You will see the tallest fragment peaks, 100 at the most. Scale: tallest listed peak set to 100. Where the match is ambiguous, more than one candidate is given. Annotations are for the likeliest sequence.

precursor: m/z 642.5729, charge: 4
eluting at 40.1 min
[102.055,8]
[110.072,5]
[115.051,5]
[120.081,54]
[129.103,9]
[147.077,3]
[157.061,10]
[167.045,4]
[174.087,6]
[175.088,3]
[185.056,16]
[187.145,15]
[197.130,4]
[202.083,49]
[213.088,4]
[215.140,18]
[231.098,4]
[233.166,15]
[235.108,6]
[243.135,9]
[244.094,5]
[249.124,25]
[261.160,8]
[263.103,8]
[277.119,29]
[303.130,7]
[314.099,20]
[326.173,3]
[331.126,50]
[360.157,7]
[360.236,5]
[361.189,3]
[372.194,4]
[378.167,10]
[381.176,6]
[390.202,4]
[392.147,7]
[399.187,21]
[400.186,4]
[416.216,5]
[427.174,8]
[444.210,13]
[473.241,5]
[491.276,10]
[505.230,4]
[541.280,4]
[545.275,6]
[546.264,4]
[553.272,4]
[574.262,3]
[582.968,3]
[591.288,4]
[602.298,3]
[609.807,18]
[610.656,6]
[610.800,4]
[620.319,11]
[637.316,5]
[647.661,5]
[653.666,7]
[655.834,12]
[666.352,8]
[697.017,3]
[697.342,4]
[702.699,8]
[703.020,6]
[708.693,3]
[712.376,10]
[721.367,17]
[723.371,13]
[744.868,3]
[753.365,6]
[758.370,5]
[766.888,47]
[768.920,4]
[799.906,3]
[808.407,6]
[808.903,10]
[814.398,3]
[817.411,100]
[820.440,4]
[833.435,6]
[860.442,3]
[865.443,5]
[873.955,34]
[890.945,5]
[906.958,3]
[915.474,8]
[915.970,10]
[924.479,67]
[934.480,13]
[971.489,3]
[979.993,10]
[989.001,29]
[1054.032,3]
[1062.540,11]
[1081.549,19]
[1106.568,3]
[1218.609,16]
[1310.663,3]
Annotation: y3 = 360.236, y4 = 491.276, y5 = 620.319, y6 = 721.367, y6++ = 361.189, y7 = 820.440, y8 = 934.480, y9 = 1081.549, y9++ = 541.280, y10 = 1218.609, y10++ = 609.807, y11++ = 666.352, y12++ = 723.371, y13++ = 766.888, y14+++ = 545.275, y15++ = 873.955, y15+++ = 582.968, y16++ = 924.479, y17++ = 989.001, y18++ = 1062.540, y18+++ = 708.693, b2 = 202.083, b3 = 331.126, b4 = 444.210, y1-H2O = 129.103, y13-NH3++ = 758.370, y14-NH3++ = 808.903, y15-NH3++ = 865.443, y16-H2O++ = 915.474, y16-NH3++ = 915.970, y17-H2O++ = 979.993, y18-NH3++ = 1054.032, b2-NH3 = 185.056, b3-NH3 = 314.099, a2 = 174.087, a3 = 303.130, a4 = 416.216, internal-TL-CO = 187.145, internal-TL-H2O = 197.130, internal-ET-H2O = 213.088, internal-TL = 215.140, internal-ET = 231.098, internal-LF-CO = 233.166, internal-EL = 243.135, internal-NE = 244.094, internal-FE-CO = 249.124, internal-LF = 261.160, internal-FE = 277.119, internal-FET-H2O = 360.157, internal-ELF-H2O = 372.194, internal-FET = 378.167, internal-ELF = 390.202, immonium E = 102.055, immonium H = 110.072, immonium F = 120.081
Proposed peptide: SNELFETLTSNIHFNVTEMGRK (confident)
Monoisotopic mass: 2566.2486 Da
Mass error: +5.4 ppm
Bond coverage: 18 of 21
Protein match: Conserved archaeal protein (MMP0141, Q6M0X7)
Protein positions: 2-23
Stretches of unproven order: S1-N2, G20-K22
Probably co-isolated: FDELIGFDWKTMGLKQ, 3+, precursor 643.33. Ions: y1 = 147.077, b2 = 263.103, b3 = 392.147, b4 = 505.230, y9 = 1106.568, y11 = 1310.663

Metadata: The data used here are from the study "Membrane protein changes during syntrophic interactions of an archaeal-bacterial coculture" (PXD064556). Organisms in this study: Nitratidesulfovibrio vulgaris str. Hildenborough and Methanococcus maripaludis S2. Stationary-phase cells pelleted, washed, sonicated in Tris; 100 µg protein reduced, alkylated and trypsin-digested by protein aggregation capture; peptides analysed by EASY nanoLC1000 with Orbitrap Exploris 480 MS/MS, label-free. Recorded for this sample: treatment: monoculture; material: whole cells; medium: CCMA medium, anaerobic, 37 °C; time: stationary phase. Cleaved with trypsin. The instrument in this experiment was Orbitrap Exploris 480; ions were fragmented by HCD.